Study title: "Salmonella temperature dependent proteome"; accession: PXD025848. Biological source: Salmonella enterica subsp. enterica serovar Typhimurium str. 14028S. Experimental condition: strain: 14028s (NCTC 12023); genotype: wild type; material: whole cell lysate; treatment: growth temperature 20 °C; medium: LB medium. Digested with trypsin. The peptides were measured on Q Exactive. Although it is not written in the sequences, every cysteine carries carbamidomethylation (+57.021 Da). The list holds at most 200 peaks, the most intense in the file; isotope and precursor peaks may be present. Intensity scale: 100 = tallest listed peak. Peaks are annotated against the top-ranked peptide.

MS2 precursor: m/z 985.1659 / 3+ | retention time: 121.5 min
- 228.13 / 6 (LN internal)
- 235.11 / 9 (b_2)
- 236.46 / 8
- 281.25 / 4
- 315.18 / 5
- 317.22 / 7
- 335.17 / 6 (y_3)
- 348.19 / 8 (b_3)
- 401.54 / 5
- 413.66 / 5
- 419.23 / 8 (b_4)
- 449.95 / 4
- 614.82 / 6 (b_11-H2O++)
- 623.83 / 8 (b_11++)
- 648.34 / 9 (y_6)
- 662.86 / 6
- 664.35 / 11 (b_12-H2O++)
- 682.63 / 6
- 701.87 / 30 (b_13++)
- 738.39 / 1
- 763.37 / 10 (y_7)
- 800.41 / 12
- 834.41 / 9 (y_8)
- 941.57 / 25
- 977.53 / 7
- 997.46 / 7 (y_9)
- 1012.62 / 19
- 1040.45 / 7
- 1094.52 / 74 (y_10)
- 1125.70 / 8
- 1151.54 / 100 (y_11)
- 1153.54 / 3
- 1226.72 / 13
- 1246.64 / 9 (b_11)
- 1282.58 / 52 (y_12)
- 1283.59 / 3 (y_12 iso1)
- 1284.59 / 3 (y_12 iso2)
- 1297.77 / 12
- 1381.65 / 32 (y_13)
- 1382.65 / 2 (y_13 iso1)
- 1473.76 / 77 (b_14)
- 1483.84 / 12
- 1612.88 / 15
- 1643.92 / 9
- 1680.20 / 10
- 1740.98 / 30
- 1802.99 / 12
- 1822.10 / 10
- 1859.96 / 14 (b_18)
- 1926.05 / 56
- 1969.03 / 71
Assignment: YAIALNLERDSVGAVVMGPYADLAEGMK - 99%
PTMs: none
Theoretical neutral mass: 2952.4725 Da
Error: +1.1 ppm
Bonds covered: 15 of 27
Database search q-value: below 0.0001
Precursor neutral mass: 2952.476 Da